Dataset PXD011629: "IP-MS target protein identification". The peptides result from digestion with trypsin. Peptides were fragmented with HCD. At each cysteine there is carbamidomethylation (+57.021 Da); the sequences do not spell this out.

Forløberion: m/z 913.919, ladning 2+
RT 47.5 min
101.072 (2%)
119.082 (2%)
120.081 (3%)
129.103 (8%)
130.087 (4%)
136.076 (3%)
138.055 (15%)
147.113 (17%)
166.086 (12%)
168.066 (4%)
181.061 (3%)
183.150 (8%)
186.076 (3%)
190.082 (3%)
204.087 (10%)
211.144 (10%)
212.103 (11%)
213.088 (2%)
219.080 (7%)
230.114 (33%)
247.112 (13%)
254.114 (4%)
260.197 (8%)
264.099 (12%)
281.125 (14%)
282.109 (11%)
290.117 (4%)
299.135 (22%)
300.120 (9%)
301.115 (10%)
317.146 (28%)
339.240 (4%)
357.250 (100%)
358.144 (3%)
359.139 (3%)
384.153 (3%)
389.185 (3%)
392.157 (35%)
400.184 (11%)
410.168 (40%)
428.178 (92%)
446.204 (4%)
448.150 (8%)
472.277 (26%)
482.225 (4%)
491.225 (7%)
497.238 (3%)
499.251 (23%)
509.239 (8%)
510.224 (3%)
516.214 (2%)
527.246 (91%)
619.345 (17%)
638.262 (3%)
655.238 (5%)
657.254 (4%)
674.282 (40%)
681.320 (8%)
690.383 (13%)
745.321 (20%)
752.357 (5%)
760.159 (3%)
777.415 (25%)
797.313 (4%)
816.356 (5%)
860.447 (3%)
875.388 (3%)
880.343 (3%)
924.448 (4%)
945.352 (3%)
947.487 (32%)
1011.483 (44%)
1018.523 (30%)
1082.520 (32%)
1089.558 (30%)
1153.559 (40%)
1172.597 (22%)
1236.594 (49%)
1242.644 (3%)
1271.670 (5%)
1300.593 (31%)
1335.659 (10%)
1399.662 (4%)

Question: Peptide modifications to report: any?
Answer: Yes; cyclisation to pyroglutamate on the N-terminus, oxidation on M6 and oxidation on M10.

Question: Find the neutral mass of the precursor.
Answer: 1825.823 Da; that is (m/z − 1.00728) times 2.

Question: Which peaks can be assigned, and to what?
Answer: [(147.113, "y1 +K"), (260.197, "y2 +L"), (357.250, "y3 +P"), (472.277, "y4 +D"), (619.345, "y5 +F"), (690.383, "y6 +A"), (777.415, "y7 +S"), (924.448, "y8 +M(ox)"), (1011.483, "y9 +S"), (1082.520, "y10 +A"), (1153.559, "y11 +A"), (1300.593, "y12 +M(ox)"), (1399.662, "y13 +V"), (300.120, "b3 +(pyro)-QST"), (428.178, "b4 +Q"), (527.246, "b5 +V"), (674.282, "b6 +M(ox)"), (745.321, "b7 +A"), (816.356, "b8 +A"), (129.103, "y1-H2O"), (130.087, "y1-NH3"), (339.240, "y3-H2O"), (860.447, "y8-CH4SO"), (947.487, "y9-CH4SO"), (497.238, "y9-H2O^2+"), (1018.523, "y10-CH4SO"), (1089.558, "y11-CH4SO"), (1236.594, "y12-CH4SO"), (1335.659, "y13-CH4SO"), (181.061, "b2-H2O"), (282.109, "b3-H2O"), (410.168, "b4-H2O"), (509.239, "b5-H2O"), (510.224, "b5-NH3"), (657.254, "b6-NH3"), (681.320, "b7-CH4SO"), (752.357, "b8-CH4SO"), (400.184, "a4"), (499.251, "a5"), (183.150, "PL-CO internal"), (211.144, "PL internal"), (212.103, "TQ-H2O internal"), (213.088, "DP internal"), (219.080, "M(ox)A internal"), (230.114, "TQ internal"), (247.112, "VM(ox) internal"), (290.117, "M(ox)AA internal"), (299.135, "STQ-H2O internal"), (317.146, "STQ internal"), (389.185, "VM(ox)AA internal"), (446.204, "QVM(ox)A internal"), (101.072, "imm(Q)"), (120.081, "imm(F)")]

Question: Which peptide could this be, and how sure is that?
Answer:
- (pyro)-QSTQVM(ox)AASM(ox)SAFDPLK (prob. 99%)

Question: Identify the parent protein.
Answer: Protein TFG (TFG, Q92734, Homo sapiens), residues 156 to 172.

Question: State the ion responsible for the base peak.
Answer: The signal at m/z 357.250 corresponds to y3, namely the last 3 residues (PLK), charge 1+.